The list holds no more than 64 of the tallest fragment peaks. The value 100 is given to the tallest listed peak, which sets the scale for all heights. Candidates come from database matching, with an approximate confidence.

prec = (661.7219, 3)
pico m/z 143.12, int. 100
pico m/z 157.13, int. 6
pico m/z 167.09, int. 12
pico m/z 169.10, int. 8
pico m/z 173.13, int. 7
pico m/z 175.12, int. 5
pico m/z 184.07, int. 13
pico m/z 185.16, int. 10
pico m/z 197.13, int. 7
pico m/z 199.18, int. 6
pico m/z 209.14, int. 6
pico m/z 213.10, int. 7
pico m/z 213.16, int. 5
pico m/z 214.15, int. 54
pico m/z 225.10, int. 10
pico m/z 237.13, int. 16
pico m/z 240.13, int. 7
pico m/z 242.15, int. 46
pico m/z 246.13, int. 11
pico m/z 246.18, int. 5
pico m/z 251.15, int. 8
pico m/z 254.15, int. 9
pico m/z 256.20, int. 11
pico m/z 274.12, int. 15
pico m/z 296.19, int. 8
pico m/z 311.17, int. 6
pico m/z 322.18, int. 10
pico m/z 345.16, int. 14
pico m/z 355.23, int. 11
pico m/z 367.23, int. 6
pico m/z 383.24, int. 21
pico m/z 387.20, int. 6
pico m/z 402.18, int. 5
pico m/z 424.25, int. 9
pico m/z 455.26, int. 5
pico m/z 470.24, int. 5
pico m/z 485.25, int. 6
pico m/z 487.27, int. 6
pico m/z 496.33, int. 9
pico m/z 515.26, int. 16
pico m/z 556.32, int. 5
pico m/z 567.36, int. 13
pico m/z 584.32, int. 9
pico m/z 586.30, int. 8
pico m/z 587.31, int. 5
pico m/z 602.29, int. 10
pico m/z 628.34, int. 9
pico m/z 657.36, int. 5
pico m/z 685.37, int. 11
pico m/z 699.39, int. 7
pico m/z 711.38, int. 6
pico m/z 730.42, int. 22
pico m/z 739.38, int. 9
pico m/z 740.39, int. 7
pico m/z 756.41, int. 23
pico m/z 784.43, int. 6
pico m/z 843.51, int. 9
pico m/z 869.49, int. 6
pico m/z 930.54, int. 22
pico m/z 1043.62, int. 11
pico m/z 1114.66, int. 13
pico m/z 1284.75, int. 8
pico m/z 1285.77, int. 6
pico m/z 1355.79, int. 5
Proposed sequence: (cam)-LALC(cam)LAGLALSLYALHVK (75%)
Measured neutral mass: 1982.144 Da
What each peak is: a(1) = 143.12 | internal HV-CO = 209.14 | a(2) = 214.15 | internal HV = 237.13 | b(2) = 242.15 | internal LC(cam)-CO = 246.13 | y(2) = 246.18 | internal LH = 251.15 | internal LC(cam) = 274.12 | internal ALH = 322.18 | internal ALC(cam) = 345.16 | b(3) = 355.23 | y(3) = 383.24 | internal LC(cam)L = 387.20 | internal C(cam)LAG = 402.18 | internal YALH = 485.25 | a(4) = 487.27 | y(4) = 496.33 | b(4) = 515.26 | y(5) = 567.36 | b(5) = 628.34 | b(6) = 699.39 | y(6) = 730.42 | b(7) = 756.41 | y(7) = 843.51 | b(8) = 869.49 | y(8) = 930.54 | y(9) = 1043.62 | y(10) = 1114.66 | y(12) = 1284.75 | y(13) = 1355.79

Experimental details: The proteins were cleaved with trypsin. For these spectra the fragmentation method was HCD.